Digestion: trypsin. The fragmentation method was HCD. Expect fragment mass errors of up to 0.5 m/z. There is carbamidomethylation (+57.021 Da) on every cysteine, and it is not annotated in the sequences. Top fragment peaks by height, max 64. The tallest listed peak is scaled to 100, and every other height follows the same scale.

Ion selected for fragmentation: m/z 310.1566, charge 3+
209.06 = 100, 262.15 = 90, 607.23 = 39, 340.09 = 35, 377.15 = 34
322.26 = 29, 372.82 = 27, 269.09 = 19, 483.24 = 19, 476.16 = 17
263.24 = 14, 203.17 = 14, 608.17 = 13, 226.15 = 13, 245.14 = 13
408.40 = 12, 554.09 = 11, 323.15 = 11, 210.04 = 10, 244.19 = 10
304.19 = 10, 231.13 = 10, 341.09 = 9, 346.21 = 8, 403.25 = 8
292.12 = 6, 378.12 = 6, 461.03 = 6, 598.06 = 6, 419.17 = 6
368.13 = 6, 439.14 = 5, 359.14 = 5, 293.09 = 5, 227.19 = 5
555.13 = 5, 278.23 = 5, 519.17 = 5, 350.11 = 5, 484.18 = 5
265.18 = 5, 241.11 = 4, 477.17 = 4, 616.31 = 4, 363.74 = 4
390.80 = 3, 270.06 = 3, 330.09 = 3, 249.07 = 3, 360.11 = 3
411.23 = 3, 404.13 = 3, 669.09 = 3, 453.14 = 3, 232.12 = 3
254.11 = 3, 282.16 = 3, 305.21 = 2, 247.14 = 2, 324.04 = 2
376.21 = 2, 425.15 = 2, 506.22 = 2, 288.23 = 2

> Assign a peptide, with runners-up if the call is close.
LAHMVDDK (firm)

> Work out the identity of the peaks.
  262.15 y2
  607.23 y5
  377.15 y3
  322.26 b3
  372.82 y6²⁺
  476.16 y4
  608.17 y5 iso1
  245.14 y2-NH3
  408.40 y7²⁺
  244.19 y2-H2O
  378.12 y3 iso1
  359.14 y3-H2O
  477.17 y4 iso1
  453.14 b4

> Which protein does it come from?
DNA-directed RNA polymerase subunit beta (rpoB, P37870), residues 1040 to 1047.

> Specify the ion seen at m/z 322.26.
The m/z 322.26 peak is b3, meaning the first 3 residues (LAH), charge 1+.

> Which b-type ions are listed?
b3 and b4.